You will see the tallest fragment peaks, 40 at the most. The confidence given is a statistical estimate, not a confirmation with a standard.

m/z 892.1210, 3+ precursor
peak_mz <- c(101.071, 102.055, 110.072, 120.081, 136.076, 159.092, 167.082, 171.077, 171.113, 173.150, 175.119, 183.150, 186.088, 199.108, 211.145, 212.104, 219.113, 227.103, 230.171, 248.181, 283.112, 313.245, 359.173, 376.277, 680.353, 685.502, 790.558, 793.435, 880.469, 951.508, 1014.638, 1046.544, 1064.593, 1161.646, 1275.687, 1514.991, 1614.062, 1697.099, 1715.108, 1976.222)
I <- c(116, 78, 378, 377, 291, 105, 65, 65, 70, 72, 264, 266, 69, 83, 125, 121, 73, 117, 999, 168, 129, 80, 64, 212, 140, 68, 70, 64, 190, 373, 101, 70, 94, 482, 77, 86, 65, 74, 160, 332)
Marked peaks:
y1+ 175.119
y5+ 680.353
y6+ 793.435
y7+ 880.469
y8+ 951.508
y9+ 1064.593
y10+ 1161.646
y11+ 1275.687
b7-CH4SO+ 1046.544
a2+ 283.112
int(AWT) 359.173
Imm-Q 101.071
Imm-E 102.055
Imm-F 120.081
Imm-Y 136.076
Imm-W 159.092
cleaved tag 230.171
Top candidate: M[Oxidation]YQK[TMT6plex]GQETSTNPIASIFAWTR
Certainty: 90%
Molecular formula: C116[13C]4H185N30[15N]O36S | Theoretical neutral mass: 2673.3424 Da | Precursor error: -0.5 ppm | Intensity explained: 57% | Cleavages seen: 8 of 20 | Protein: Isocitrate dehydrogenase [NADP] cytoplasmic (IDH1, O75874) | Neutral mass: 2673.341 Da | Order not fixed by the main ion series: M1-T10, F17-T20

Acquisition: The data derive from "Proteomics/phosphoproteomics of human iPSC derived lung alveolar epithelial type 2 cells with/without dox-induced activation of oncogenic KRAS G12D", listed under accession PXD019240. Taxonomy: Homo sapiens. Sample details: strain: iPSC line with NKX2-1 GFP and SFTPC tdTomato reporters; material: iPSC-derived alveolar epithelial type 2 cells; genotype: doxycycline-inducible KRAS G12D in AAVS1; extract: whole proteome; tmt mix: doxycycline vs vehicle. Proteins were subjected to digestion with trypsin. Recorded on Q Exactive HF-X. Note that fragments of known charge are reported as if singly charged.